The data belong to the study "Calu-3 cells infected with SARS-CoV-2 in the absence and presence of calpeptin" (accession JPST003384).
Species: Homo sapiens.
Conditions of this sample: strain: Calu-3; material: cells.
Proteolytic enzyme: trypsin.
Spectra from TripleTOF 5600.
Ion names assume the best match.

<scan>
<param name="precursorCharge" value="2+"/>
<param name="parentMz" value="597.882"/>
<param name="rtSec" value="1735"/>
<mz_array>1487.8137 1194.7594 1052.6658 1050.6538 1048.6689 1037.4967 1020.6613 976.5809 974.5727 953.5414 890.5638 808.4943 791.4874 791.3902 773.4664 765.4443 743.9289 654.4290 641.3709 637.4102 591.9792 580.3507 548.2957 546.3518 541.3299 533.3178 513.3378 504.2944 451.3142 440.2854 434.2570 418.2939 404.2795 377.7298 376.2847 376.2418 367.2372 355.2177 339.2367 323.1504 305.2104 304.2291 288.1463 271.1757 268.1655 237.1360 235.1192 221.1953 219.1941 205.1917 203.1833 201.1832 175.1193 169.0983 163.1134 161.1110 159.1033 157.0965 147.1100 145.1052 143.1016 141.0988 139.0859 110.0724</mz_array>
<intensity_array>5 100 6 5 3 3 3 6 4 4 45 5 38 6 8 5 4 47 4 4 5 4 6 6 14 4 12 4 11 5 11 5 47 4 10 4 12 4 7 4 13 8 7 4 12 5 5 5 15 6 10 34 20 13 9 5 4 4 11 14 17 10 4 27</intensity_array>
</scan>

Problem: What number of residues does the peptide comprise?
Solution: Number of residues: 8.

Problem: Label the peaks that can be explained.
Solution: 175.1193: y(1)+ | 654.4290: y(6)+ | 791.4874: y(7)+ | 404.2795: b(1)+ | 541.3299: b(2)+ | 355.2177: b(4)++ | 808.4943: b(5)+ | 1020.6613: b(7)+ | 271.1757: y(2)-NH3+ | 637.4102: y(6)-NH3+ | 376.2847: a(1)+ | 513.3378: a(2)+ | 1194.7594: parent+ | 268.1655: int. PAV | 110.0724: Imm-H | 305.2104: tag ion

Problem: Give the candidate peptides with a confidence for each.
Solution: (itraq8)-VHPAVVIR
Confidence: 98%

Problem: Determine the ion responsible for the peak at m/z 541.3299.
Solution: Peak at m/z 541.3299, assigned b(2)+: the first 2 residues (VH), charge 1+.

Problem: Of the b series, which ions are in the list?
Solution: b1, b2, b4, b5 and b7.

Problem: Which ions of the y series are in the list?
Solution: y1, y6 and y7.